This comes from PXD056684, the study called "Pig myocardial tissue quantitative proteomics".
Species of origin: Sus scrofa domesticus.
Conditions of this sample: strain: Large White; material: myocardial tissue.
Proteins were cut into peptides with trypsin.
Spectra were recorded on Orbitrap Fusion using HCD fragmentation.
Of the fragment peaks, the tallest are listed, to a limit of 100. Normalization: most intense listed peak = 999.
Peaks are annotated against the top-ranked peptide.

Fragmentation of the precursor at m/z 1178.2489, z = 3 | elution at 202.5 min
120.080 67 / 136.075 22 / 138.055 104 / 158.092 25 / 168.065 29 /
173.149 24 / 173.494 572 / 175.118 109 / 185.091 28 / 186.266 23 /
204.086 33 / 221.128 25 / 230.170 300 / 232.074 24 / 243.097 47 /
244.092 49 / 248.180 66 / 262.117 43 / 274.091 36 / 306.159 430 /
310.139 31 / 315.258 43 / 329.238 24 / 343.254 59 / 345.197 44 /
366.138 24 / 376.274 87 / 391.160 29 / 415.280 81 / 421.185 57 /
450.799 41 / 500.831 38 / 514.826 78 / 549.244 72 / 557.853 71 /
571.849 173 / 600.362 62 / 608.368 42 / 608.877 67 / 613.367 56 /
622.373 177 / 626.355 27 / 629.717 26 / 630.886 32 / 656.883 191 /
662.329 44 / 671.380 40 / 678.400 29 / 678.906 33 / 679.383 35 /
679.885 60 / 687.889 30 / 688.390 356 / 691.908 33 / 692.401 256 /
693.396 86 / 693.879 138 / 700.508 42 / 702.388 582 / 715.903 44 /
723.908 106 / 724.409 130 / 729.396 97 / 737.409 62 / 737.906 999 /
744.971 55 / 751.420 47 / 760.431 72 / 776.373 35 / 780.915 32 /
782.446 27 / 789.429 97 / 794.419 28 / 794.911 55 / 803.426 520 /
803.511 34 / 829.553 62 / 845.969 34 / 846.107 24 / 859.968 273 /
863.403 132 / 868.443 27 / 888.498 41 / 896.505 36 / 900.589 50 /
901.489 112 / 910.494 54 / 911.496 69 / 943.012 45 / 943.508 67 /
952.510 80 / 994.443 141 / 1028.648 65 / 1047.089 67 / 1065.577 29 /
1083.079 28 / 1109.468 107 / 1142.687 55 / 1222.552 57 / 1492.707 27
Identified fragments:
m/z 175.118: y1 +R
m/z 306.159: y2 +M
m/z 421.185: y3 +D
m/z 549.244: y4 +Q
m/z 662.329: y5 +I
m/z 776.373: y6 +N
m/z 863.403: y7 +S
m/z 994.443: y8 +M
m/z 1109.468: y9 +D
m/z 1222.552: y10 +I
m/z 343.254: b1 +[TMT6plex]-L
m/z 700.508: b2 +K[TMT6plex]
m/z 829.553: b3 +E
m/z 415.280: b3(2+)
m/z 900.589: b4 +A
m/z 450.799: b4(2+)
m/z 1028.648: b5 +Q
m/z 514.826: b5(2+)
m/z 1142.687: b6 +N
m/z 571.849: b6(2+)
m/z 622.373: b7(2+) +T
m/z 702.388: b8(2+) +C[Carbamidomethyl]
m/z 737.906: b9(2+) +A
m/z 803.426: b10(2+) +M
m/z 859.968: b11(2+) +L
m/z 910.494: b12(2+) +T
m/z 158.092: y1-NH3
m/z 613.367: b7-H2O(2+)
m/z 693.879: b8-NH3(2+)
m/z 729.396: b9-NH3(2+)
m/z 794.419: b10-H2O(2+)
m/z 794.911: b10-NH3(2+)
m/z 901.489: b12-H2O(2+)
m/z 952.510: b13-NH3(2+)
m/z 315.258: a1
m/z 232.074: internal C[Carbamidomethyl]A
m/z 244.092: internal NE
m/z 262.117: internal FN
m/z 391.160: internal FNE
m/z 120.080: F immonium
m/z 230.170: cleaved tag
Potential peptides:
1) [TMT6plex]-LK[TMT6plex]EAQNTC[Carbamidomethyl]AMLTTFNEIDMSNIQDMR | 0.99
Modified residues: a TMT 6/10/11-plex tag on the N-terminus, a TMT 6/10/11-plex tag on K2 and carbamidomethylation on C8
Error: +0.4 ppm
Explained intensity: 59%
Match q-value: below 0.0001
Order not fixed by the main ion series: T13-E16